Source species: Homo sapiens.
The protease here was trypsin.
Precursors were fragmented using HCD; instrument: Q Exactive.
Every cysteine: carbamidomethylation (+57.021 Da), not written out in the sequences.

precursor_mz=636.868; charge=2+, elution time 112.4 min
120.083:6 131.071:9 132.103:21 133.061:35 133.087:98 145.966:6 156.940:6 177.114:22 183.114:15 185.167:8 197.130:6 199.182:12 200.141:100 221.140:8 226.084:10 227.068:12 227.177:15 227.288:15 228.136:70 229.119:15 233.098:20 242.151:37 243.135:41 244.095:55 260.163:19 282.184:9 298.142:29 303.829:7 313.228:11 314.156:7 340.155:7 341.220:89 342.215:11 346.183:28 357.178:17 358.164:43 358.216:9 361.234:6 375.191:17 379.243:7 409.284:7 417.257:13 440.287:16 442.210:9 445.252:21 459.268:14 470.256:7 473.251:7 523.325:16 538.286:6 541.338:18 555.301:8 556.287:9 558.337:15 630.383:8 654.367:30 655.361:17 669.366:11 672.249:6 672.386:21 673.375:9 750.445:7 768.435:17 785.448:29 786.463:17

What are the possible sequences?
NLLVTMLIDQL (confidence 99%)

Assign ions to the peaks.
a2+ 200.141 | b3+ 341.220 | b2+ 228.136 | int DQ 244.095 | y3-NH3+ 358.164 | y2-NH3+ 243.135 | y2-H2O+ 242.151 | b6-H2O+ 654.367 | int TML 346.183 | b6+ 672.386 | int LVTM 445.252 | y1+ 132.103 | int TM 233.098 | y2+ 260.163 | b5+ 541.338 | b7-NH3+ 768.435 | y3+ 375.191 | y3-H2O+ 357.178 | b6-NH3+ 655.361 | b4+ 440.287 | b5-H2O+ 523.325 | int LL 227.177 | int ID 229.119 | int TMLI 459.268 | int LL-CO 199.182 | a3+ 313.228 | y4-H2O+ 470.256